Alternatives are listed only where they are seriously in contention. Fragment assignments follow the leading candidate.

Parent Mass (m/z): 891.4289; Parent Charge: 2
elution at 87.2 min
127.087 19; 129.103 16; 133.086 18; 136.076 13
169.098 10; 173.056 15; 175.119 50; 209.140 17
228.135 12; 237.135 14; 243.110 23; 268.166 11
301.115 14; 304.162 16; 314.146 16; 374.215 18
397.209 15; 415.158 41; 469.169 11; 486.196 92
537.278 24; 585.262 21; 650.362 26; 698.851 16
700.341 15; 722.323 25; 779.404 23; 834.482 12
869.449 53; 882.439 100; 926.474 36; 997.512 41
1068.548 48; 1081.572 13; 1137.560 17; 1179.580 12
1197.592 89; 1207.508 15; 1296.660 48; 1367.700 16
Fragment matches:
486.196 b4
1197.592 y10
175.119 y1
1068.548 y9
1296.660 y11
997.512 y8
415.158 b3
926.474 y7
650.362 y5
537.278 y4
779.404 y6
243.110 int QN
585.262 b5
374.215 y3
314.146 int QNA
1367.700 y12
173.056 b1
301.115 b2
136.076 Y immonium
1179.580 y10-H2O
469.169 b4-NH3
Candidate: [+43.0058]-EQNAVEAAFELYQAR
Match confidence: very likely
Modifications: carbamylation on the N-terminus | Formula: C77H116N22O27 | Theoretical neutral mass: 1780.8380 Da | Share of listed intensity explained: 62% | From protein: Putative Outer membrane efflux protein (NITINOP_0491, A0A0S4KT17) | Species: Candidatus Nitrospira | Order not shown by the fragments: Q13-A14

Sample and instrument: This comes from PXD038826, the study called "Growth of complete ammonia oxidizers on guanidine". The sample under study is from Candidatus Nitrospira inopinata. The proteins were cleaved with trypsin. Instrument and fragmentation method: Q Exactive HF, HCD.